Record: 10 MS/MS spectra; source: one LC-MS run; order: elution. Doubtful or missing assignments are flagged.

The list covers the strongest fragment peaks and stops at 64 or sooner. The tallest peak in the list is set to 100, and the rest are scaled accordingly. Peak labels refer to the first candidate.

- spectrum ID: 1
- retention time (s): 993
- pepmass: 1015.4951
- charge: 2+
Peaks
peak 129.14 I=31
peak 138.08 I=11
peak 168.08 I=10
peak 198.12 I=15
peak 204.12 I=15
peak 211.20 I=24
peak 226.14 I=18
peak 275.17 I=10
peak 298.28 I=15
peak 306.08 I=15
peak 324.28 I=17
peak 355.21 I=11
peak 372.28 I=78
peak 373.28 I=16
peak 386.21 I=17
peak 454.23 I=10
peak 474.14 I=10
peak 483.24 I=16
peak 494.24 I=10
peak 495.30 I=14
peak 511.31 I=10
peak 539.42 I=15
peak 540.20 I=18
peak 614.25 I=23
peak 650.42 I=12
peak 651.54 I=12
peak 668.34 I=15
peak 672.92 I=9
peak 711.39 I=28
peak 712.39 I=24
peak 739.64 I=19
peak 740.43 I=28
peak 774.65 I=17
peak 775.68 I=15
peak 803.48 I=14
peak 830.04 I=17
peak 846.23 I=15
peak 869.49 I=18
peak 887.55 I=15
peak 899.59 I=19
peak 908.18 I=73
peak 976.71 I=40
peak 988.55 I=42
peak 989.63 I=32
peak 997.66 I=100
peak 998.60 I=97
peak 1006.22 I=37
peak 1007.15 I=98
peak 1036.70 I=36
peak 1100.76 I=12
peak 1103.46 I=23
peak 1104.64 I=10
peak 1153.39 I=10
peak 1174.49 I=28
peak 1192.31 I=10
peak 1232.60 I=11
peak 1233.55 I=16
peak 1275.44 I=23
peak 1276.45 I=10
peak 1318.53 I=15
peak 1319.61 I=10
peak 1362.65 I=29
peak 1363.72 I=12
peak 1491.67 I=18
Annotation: 275.17 y2 +QK, 372.28 y3 +P, 614.25 y5 +NQ, 988.55 y8 +MEN, 1103.46 y9 +N(+0.98), 1174.49 y10 +A, 1275.44 y11 +T, 1362.65 y12 +S, 1491.67 y13 +E, 908.18 y16++ +PLI, 539.42 b5, 668.34 b6 +E, 830.04 b15++, 129.14 y1-H2O, 355.21 y3-NH3, 483.24 y4-NH3, 711.39 y6-NH3, 198.12 b2-H2O, 650.42 b6-H2O, 511.31 a5, 1006.22 parent-H2O++, 373.28 y3 M+1, 989.63 y8 M+1, 1104.64 y9 M+1, 1276.45 y11 M+1, 1363.72 y12 M+1
Sequences that fit:
- KSPLIESTAN(+0.98)MENNQPQK (prob. 0.45)
- KSPLIESTANMEN(+0.98)NQPQK (prob. 0.45)
- KSPLIESTANMENNQ(+0.98)PQK (prob. 0.05)

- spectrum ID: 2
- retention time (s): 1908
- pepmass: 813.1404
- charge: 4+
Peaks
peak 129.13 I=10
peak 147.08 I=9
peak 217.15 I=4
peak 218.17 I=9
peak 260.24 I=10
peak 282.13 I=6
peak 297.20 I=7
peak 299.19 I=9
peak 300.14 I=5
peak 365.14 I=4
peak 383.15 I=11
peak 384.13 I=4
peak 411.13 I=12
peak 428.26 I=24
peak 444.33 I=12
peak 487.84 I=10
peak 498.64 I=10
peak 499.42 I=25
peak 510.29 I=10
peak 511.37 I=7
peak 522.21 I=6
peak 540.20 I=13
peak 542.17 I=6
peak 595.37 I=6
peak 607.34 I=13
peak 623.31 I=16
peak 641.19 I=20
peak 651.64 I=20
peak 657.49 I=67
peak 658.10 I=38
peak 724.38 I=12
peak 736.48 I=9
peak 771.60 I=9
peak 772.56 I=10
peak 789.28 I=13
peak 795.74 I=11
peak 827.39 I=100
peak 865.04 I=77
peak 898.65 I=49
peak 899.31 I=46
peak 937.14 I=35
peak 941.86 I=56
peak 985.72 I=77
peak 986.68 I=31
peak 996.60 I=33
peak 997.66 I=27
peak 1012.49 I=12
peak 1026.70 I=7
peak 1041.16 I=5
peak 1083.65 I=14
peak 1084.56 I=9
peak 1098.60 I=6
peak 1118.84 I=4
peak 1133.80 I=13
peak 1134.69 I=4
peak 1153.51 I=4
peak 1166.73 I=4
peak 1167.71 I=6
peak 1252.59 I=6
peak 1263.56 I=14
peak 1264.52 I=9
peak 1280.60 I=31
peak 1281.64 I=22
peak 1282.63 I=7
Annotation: 147.08 y1 +K, 218.17 y2 +A, 499.42 y5 +API, 899.31 y9, 996.60 y10 +P, 1083.65 y11 +S, 542.17 y11++, 795.74 y16++, 937.14 y19++ +PNA, 985.72 y20++ +P, 657.49 y20+++, 1133.80 y23++ +PAQ, 827.39 y25+++ +GR, 865.04 y26+++ +L, 898.65 y27+++ +T, 299.19 b3 +SD(-18.01)N, 658.10 b6 +EET, 1280.60 b12, 129.13 y1-H2O, 282.13 b3-NH3, 411.13 b4-NH3, 540.20 b5-NH3, 1263.56 b12-NH3, 1252.59 a12, 428.26 y4 or b4, 641.19 b6-NH3 or b12++, 941.86 y28+++ or b28+++, 997.66 y10 M+1, 1084.56 y11 M+1, 1264.52 b12-NH3 M+1, 1281.64 b12 M+1
Sequences that fit:
- SD(-18.01)NEETLGRPAQPPNAGESPHSPGVEDAPIAK (prob. 0.25)
- S(-18.01)DNEETLGRPAQPPNAGESPHSPGVEDAPIAK (prob. 0.25)
- SDNE(-18.01)ETLGRPAQPPNAGESPHSPGVEDAPIAK (prob. 0.15)
- SDNEE(-18.01)TLGRPAQPPNAGESPHSPGVEDAPIAK (prob. 0.15)

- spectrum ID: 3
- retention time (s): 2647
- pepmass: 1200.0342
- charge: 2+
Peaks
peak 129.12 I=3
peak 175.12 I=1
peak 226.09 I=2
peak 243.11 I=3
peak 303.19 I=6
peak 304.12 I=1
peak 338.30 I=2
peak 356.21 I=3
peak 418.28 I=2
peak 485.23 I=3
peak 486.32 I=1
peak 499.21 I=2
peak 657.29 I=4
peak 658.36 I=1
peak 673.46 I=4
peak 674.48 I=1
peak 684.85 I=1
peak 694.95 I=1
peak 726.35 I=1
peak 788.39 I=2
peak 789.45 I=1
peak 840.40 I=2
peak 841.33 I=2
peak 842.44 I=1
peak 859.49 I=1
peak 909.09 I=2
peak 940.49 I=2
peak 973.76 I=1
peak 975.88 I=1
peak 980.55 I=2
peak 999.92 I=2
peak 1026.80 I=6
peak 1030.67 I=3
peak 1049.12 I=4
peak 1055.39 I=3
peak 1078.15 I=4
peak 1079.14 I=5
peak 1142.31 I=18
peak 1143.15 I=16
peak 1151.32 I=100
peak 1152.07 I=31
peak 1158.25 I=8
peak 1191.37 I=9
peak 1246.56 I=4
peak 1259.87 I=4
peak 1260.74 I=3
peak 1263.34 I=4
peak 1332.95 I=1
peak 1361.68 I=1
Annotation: 303.19 y3 +GVK, 673.46 y6 +RVD, 788.39 y7 +D, 1030.67 y9 +LE, 1246.56 y11 +SE, 1079.14 y19++, 243.11 b2 +NK, 356.21 b3 +L, 485.23 b4 +E, 657.29 b6 +GD, 129.12 y1-H2O, 226.09 b2-NH3, 726.35 b7-H3PO4, 841.33 b8-H3PO4, 940.49 b9-H3PO4, 1055.39 b10-H3PO4, 999.92 b18-H3PO4++, 1078.15 b20-H3PO4++, 1151.32 parent-H3PO4++, 486.32 b4 M+1, 658.36 b6 M+1, 674.48 y6 M+1, 789.45 y7 M+1, 842.44 b8-H3PO4 M+1
Sequences that fit:
- NKLEGDS(+79.97)DVDSELEDRVDGVK (prob. 0.85)
Chemical formula: C94H156N27O44P
Bonds covered: 9 of 20
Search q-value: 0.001

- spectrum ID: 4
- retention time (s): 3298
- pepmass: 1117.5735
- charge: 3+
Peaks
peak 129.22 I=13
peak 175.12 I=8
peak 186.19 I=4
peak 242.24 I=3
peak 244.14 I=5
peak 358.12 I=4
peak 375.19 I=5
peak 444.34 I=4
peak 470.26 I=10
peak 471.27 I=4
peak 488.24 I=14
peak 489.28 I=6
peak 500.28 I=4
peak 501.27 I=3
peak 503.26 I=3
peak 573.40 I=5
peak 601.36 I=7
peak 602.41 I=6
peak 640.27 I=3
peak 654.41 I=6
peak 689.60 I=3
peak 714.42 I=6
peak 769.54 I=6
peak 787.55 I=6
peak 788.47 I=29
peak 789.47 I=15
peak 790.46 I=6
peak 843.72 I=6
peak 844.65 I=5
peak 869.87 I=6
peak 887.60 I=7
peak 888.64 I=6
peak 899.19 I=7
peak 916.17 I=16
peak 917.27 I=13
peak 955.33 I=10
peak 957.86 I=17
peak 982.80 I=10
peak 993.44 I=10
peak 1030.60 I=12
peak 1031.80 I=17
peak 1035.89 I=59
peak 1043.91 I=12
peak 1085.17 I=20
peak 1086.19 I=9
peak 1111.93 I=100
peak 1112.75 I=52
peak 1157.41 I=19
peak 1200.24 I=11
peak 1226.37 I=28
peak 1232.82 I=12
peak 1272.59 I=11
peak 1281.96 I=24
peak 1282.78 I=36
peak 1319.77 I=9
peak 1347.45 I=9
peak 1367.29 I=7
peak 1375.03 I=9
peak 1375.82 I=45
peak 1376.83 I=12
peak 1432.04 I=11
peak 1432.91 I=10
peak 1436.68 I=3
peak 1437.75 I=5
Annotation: 175.12 y1 +R, 503.26 y4 +SLQ, 788.47 y7 +PST, 444.34 y8++ +V, 1436.68 y13, 1043.91 y18++, 1157.41 y20++ +NL, 1226.37 y21++ +H, 1282.78 y22++ +L, 1347.45 y23++ +E, 1375.82 y24++ +G, 1432.04 y25++ +L, 955.33 y25+++, 1035.89 y27+++ +KL, 375.19 b3 +MDK, 488.24 b4 +L, 601.36 b5 +L, 787.55 b7 +GE, 957.86 b16++, 1232.82 b21++, 358.12 b3-NH3, 470.26 b4-H2O, 640.27 b6-H2O, 769.54 b7-H2O, 573.40 a5, 1111.93 parent-H2O+++, 489.28 b4 M+1, 789.47 y7 M+1
Sequences that fit:
- MDKLLGELHNLRDQ(+0.98)HLNNSSFVPSTSLQR (prob. 0.35)
- MDKLLGELHNLRDQHLN(+0.98)NSSFVPSTSLQR (prob. 0.20)
- MDKLLGELHNLRDQHLNN(+0.98)SSFVPSTSLQR (prob. 0.15)
- MDKLLGELHN(+0.98)LRDQHLNNSSFVPSTSLQR (prob. 0.15)

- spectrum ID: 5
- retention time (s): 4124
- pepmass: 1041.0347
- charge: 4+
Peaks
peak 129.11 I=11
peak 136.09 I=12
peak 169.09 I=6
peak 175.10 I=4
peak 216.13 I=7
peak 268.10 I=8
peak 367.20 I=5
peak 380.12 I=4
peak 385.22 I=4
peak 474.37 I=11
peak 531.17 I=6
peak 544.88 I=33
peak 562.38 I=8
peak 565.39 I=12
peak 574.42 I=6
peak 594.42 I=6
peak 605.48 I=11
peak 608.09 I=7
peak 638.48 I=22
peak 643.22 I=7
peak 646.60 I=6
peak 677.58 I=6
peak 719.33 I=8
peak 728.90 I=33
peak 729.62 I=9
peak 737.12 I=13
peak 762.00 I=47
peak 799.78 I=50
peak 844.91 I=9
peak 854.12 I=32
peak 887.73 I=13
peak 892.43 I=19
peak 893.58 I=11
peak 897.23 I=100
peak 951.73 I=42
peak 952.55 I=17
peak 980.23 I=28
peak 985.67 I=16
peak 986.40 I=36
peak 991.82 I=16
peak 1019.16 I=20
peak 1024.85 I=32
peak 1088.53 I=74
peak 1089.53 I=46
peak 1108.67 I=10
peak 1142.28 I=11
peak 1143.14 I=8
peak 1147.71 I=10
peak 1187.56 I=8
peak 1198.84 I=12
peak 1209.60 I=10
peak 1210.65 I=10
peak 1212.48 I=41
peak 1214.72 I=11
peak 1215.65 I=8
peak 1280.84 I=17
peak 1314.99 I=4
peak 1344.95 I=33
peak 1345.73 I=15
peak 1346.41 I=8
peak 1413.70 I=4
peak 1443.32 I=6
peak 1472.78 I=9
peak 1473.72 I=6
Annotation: 175.10 y1 +R, 562.38 y5, 892.43 y8 +SQD, 1088.53 y10 +PV, 544.88 y10++, 594.42 y11++ +V, 1472.78 y14 +PST, 737.12 y14++, 1443.32 y26++, 565.39 b5, 719.33 b7 +PG, 474.37 b9++ +LD, 531.17 b10++ +L, 1147.71 b11 +S, 574.42 b11++, 638.48 b12++ +K, 728.90 b20+++, 1142.28 b21++ +V, 762.00 b21+++, 1198.84 b22++ +L, 799.78 b22+++, 854.12 b23+++ +Y, 1344.95 b24++ +E, 897.23 b24+++, 129.11 a1, 136.09 immonium Y, 893.58 y8 M+1, 1089.53 y10 M+1, 1473.72 y14 M+1
Sequences that fit:
- RLHSAPGLDLSKPLTAEMEHVLYEPSTVPVSQDSSNVR isolated at M+1 (prob. 0.99)
Chemical formula: C180H291N51O60S
Bonds covered: 16 of 37
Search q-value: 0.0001

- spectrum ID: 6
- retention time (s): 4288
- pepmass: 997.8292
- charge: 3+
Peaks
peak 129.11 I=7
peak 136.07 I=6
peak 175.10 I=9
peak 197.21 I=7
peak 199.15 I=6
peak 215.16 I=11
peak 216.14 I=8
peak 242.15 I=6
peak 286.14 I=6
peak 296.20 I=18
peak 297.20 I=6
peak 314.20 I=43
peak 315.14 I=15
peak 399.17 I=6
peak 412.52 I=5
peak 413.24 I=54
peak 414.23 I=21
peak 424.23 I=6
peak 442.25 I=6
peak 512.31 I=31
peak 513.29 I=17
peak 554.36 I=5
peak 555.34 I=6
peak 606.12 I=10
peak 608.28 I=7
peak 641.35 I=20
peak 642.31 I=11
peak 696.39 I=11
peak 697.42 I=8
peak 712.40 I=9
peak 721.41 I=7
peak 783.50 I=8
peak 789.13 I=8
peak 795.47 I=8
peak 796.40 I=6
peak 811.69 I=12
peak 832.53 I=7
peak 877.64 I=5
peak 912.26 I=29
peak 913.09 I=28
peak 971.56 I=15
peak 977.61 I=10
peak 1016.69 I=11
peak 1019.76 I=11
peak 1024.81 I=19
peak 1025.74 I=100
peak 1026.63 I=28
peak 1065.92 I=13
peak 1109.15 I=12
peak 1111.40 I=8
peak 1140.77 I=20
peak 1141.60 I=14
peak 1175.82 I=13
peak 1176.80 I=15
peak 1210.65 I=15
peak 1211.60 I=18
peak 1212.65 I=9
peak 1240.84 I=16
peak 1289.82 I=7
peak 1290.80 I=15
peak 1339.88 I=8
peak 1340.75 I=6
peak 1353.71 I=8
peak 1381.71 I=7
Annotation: 175.10 y1 +R, 399.17 y3 +SH, 512.31 y4 +L, 696.39 y6 +PS, 783.50 y7 +S, 971.56 y9 +ST, 1210.65 y12 +PAA, 1381.71 y14 +GN, 912.26 y19++, 608.28 y19+++, 1024.81 y21++ +PE, 1175.82 y24++ +ATE, 1289.82 y26++ +VE, 216.14 b2 +(+43.01)-AT, 1353.71 b13, 1240.84 b26++
Sequences that fit:
- (+43.01)-ATVVVEATEPEPSGSIGNPAASTSPSLSHR (prob. 0.85)
Chemical formula: C125H203N37O48
Bonds covered: 14 of 29
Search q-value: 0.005

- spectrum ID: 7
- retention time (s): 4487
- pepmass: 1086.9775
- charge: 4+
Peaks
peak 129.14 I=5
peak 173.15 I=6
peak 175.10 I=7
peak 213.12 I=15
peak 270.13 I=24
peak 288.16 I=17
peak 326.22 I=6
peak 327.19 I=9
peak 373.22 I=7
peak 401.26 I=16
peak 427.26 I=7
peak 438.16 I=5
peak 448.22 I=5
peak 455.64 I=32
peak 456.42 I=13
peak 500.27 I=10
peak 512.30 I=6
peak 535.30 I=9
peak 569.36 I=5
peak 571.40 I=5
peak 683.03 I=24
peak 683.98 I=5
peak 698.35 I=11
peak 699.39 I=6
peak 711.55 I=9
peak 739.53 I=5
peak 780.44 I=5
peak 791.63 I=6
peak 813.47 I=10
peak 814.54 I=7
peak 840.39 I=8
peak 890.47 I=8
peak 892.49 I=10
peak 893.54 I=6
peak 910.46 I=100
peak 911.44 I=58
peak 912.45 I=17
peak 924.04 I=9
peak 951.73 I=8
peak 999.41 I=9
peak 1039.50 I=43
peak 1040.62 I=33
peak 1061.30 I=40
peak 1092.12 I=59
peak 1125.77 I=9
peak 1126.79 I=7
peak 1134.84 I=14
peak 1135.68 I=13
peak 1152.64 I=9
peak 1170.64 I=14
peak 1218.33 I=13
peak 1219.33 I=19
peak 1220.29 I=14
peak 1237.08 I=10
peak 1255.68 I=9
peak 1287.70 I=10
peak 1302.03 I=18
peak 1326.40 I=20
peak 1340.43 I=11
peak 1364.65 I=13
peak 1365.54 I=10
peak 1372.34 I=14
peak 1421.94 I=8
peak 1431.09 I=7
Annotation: 175.10 y1 +R, 448.22 y4 +TAT, 535.30 y5 +S, 698.35 y6 +Y, 813.47 y7 +D, 910.46 y8 +P, 455.64 y8++, 1039.50 y9 +E, 1152.64 y10 +L, 1364.65 y12 +PD, 683.03 y12++, 711.55 y13++ +G, 1134.84 b20-H3PO4++, 780.44 b21-H3PO4+++, 924.04 b25-H3PO4+++, 892.49 b8-H3PO4 or y8-H2O, 1219.33 y23++ or b21++, 699.39 y6 M+1, 911.44 y8 M+1, 1040.62 y9 M+1, 1365.54 y12 M+1
Sequences that fit:
- S(+79.97)LPEHFQAEPYGLEDDTRSLAADDEGGPDLEPDYSTATR (prob. 0.40)
- SLPEHFQAEPY(+79.97)GLEDDTRSLAADDEGGPDLEPDYSTATR (prob. 0.30)
- SLPEHFQAEPYGLEDDTRS(+79.97)LAADDEGGPDLEPDYSTATR (prob. 0.05)

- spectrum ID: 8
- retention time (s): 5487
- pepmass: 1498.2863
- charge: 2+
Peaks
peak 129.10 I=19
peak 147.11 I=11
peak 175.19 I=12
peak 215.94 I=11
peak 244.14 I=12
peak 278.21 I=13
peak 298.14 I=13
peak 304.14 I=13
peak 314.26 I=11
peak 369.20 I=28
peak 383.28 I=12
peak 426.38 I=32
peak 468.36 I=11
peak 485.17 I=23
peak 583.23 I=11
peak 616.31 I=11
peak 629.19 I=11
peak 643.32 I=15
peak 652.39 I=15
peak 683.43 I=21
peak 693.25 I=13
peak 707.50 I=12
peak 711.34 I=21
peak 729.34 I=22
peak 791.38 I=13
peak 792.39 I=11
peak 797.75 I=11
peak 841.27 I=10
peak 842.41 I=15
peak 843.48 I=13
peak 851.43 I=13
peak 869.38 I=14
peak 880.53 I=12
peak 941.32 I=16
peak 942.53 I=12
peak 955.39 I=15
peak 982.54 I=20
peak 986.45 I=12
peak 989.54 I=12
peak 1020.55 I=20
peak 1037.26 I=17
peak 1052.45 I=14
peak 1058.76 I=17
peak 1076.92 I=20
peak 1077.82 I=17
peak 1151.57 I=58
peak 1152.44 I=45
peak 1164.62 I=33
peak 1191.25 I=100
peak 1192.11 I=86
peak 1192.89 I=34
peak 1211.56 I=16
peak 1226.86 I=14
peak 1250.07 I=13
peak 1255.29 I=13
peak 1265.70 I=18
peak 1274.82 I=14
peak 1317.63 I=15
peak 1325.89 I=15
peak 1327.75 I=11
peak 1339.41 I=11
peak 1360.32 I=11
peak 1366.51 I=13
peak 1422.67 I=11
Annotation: 369.20 y3 +PPR, 583.23 y5 +TL, 1164.62 y10, 1265.70 y11 +T, 729.34 b7, 842.41 b8 +L, 652.39 y6-H2O, 383.28 b4-H2O, 711.34 b7-H2O, 1151.57 b11-NH3, 147.11 a2, 175.19 y1 or b2, 1152.44 b11-NH3 M+1
Sequences that fit:
- SSILEQALPNDILFSTTPPYHSTLPPR isolated at M+1 (prob. 0.75)

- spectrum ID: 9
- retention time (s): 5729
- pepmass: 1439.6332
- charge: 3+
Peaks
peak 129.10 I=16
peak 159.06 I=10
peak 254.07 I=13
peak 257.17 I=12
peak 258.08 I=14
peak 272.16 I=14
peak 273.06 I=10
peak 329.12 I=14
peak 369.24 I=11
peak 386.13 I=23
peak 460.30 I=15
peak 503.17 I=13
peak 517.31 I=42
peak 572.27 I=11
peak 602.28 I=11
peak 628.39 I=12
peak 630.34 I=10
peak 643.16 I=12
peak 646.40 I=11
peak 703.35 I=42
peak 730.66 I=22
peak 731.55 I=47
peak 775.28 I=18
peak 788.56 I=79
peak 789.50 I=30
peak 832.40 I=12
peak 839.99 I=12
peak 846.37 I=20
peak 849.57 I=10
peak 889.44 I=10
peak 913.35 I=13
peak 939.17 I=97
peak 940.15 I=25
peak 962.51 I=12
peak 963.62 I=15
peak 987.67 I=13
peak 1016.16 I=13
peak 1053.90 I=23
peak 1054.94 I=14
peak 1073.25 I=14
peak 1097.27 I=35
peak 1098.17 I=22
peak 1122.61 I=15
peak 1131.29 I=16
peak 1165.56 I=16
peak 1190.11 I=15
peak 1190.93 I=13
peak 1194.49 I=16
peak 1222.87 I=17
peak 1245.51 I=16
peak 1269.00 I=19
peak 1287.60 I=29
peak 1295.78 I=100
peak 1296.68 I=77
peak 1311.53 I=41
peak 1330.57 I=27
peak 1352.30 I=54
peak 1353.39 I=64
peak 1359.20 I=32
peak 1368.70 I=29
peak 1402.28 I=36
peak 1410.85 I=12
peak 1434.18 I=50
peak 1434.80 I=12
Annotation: 460.30 y4, 517.31 y5 +G, 703.35 y6 +W, 832.40 y7 +E, 963.62 y8 +M, 788.56 y13++, 939.17 y16++ +SVD, 1097.27 y19++ +SND, 1190.11 y20++ +W, 1295.78 y22++ +PN, 1352.30 y23++ +L, 889.44 b9, 129.10 y1-H2O, 257.17 y2-H2O, 258.08 y2-NH3, 386.13 y3-NH3, 1287.60 y11-NH3, 369.24 b5-H2O, 159.06 immonium W
Sequences that fit:
- (+43.01)-ATGGGPFEEVMHDQDLPNWSNDSVDDRLNNMEWGGQQK (prob. 0.25)

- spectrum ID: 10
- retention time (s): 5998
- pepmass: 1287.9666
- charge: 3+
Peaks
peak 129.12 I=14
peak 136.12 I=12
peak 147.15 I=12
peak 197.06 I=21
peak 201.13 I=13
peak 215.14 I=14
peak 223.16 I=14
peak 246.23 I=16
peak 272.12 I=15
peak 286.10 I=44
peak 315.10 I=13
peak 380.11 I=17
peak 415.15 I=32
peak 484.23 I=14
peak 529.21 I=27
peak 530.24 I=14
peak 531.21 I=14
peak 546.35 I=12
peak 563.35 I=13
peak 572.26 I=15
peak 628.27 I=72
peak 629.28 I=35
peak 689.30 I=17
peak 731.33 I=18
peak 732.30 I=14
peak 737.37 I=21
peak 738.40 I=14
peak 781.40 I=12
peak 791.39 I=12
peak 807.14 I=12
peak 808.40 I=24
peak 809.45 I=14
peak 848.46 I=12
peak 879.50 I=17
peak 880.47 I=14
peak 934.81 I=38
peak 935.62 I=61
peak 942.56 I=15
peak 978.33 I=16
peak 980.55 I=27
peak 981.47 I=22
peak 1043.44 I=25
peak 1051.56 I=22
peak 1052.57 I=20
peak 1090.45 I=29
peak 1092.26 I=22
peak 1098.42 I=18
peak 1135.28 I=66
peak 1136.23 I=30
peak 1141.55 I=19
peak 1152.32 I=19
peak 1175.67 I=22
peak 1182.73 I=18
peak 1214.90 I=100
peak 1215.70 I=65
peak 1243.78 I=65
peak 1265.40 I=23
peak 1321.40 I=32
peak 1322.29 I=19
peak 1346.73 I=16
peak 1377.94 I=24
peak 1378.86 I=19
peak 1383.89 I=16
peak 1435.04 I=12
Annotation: 147.15 y1 +K, 246.23 y2 +V, 546.35 y5 +KGD, 934.81 y17++, 1043.44 y19++ +SE, 1214.90 y22++ +PMD, 1321.40 y24++ +NV, 1377.94 y25++ +I, 215.14 b2 +(+42.01)-TA, 286.10 b3 +A, 415.15 b4 +E, 529.21 b5 +N, 628.27 b6 +V, 731.33 b7 +C, 129.12 y1-H2O, 197.06 b2-H2O, 978.33 b9-NH3, 1090.45 b10-H2O, 136.12 immonium Y, 629.28 b6 M+1
Sequences that fit:
- (+42.01)-TAAENVCYTLINVPMDSEPPSEISLKNDLEKGDVK (prob. 0.40)

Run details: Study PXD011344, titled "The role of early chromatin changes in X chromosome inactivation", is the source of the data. The specimen is from Mus musculus. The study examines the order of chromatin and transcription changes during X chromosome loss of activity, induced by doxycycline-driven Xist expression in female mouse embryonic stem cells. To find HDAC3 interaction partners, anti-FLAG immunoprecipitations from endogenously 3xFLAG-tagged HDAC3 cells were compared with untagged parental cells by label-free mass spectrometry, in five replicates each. The peptides come from proteins digested with trypsin. Instrument: Orbitrap Fusion, HCD. Expect fragment mass errors of up to 0.5 m/z.